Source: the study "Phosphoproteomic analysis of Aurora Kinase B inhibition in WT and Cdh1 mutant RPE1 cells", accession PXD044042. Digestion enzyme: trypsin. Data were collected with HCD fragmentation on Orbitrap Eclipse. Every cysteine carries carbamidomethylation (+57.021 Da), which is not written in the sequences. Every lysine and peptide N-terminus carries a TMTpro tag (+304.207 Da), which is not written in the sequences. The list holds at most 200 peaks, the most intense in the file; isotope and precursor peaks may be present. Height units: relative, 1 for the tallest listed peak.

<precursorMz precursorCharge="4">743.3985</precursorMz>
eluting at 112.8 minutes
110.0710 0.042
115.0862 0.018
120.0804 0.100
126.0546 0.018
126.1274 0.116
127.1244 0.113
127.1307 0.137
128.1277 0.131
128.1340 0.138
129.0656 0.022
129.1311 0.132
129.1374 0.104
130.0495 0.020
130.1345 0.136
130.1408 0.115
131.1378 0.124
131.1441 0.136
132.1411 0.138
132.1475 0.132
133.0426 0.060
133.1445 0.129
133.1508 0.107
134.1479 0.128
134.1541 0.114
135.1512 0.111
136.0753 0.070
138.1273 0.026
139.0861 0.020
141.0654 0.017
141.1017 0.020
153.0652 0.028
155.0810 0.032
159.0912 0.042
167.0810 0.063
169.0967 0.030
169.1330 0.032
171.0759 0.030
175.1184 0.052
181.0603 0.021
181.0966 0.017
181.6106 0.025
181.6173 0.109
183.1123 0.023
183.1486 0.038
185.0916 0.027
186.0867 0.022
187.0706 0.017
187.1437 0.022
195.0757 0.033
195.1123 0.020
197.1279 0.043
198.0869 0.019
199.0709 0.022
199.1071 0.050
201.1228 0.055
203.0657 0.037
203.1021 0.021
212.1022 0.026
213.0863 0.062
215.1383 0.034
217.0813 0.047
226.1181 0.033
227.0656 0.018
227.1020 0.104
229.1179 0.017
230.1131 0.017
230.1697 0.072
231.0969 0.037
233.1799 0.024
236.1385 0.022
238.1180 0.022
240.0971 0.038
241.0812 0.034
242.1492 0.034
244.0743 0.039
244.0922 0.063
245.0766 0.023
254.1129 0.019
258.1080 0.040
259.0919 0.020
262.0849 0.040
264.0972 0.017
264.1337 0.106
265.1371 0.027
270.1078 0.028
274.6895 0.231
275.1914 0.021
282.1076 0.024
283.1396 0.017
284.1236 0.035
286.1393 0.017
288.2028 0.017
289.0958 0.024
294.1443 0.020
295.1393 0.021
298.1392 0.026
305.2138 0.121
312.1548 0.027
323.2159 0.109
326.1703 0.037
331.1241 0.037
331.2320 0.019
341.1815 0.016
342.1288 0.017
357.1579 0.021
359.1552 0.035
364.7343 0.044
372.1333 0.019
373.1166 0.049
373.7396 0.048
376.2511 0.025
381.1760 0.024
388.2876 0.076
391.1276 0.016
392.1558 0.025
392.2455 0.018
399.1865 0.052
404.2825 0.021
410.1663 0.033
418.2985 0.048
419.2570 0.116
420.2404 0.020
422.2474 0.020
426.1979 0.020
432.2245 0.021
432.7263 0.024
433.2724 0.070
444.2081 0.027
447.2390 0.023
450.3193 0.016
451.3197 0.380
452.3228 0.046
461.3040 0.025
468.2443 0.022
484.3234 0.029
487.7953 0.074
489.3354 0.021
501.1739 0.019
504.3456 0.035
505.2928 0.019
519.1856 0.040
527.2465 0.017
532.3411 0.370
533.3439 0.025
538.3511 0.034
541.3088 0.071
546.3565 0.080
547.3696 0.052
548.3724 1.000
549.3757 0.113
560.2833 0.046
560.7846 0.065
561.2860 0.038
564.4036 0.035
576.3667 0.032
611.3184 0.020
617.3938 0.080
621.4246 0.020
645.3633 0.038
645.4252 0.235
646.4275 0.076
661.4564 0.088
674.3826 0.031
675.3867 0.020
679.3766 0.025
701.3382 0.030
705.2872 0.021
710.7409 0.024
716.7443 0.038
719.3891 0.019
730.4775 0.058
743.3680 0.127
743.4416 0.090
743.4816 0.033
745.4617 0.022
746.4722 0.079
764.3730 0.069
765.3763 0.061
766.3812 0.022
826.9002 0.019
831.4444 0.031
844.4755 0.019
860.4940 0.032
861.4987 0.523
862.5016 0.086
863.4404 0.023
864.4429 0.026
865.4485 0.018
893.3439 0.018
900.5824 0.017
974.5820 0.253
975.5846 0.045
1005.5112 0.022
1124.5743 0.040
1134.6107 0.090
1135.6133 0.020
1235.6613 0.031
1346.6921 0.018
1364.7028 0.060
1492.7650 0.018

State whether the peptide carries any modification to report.
The answer is no.

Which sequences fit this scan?
NLITDICTEQCTLSDQLLPK
Estimated probability: 0.99

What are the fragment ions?
m/z 126.1274: tag reporter
m/z 127.1244: tag reporter
m/z 127.1307: tag reporter
m/z 128.1277: tag reporter
m/z 128.1340: tag reporter
m/z 129.1311: tag reporter
m/z 129.1374: tag reporter
m/z 130.1345: tag reporter
m/z 130.1408: tag reporter
m/z 131.1378: tag reporter
m/z 131.1441: tag reporter
m/z 132.1411: tag reporter
m/z 132.1475: tag reporter
m/z 133.0426: imm. C(cam)
m/z 133.1445: tag reporter
m/z 133.1508: tag reporter
m/z 134.1479: tag reporter
m/z 134.1541: tag reporter
m/z 135.1512: tag reporter
m/z 183.1123: LS-18 internal
m/z 187.1437: IT-28 internal
m/z 197.1279: IT-18 internal
m/z 199.0709: TD-18 internal
m/z 201.1228: LS internal
m/z 203.0657: SD internal
m/z 203.1021: TE-28 internal
m/z 213.0863: TE-18 internal
m/z 215.1383: IT internal
m/z 217.0813: TD internal
m/z 229.1179: DI internal
m/z 230.1131: EQ-28 internal
m/z 231.0969: TE internal
m/z 240.0971: EQ-18 internal
m/z 242.1492: QL internal
m/z 244.0743: CT-18 internal
m/z 244.0922: DQ internal
m/z 258.1080: EQ internal
m/z 262.0849: CT internal
m/z 274.6895: y2(2+)
m/z 275.1914: y2(2+)+i
m/z 289.0958: QC internal
m/z 305.2138: intact tag
m/z 331.1241: SDQ internal
m/z 331.2320: y3(2+)
m/z 359.1552: TEQ internal
m/z 373.1166: CTE-18 internal
m/z 391.1276: CTE internal
m/z 419.2570: b1
m/z 444.2081: LSDQ internal
m/z 451.3197: y1
m/z 452.3228: y1+i
m/z 504.3456: a2
m/z 519.1856: CTEQ internal
m/z 532.3411: b2
m/z 533.3439: b2+i
m/z 548.3724: y2
m/z 549.3757: y2+i
m/z 645.4252: b3
m/z 646.4275: b3+i
m/z 661.4564: y3
m/z 746.4722: b4
m/z 844.4755: b5-17
m/z 861.4987: b5
m/z 862.5016: b5+i
m/z 974.5820: b6
m/z 975.5846: b6+i
m/z 1134.6107: b7
m/z 1135.6133: b7+i
m/z 1235.6613: b8
m/z 1346.6921: b9-18
m/z 1364.7028: b9
m/z 1492.7650: b10

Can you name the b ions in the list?
b1, b2, b3, b4, b5, b6, b7, b8, b9 and b10.

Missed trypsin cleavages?
No missed sites.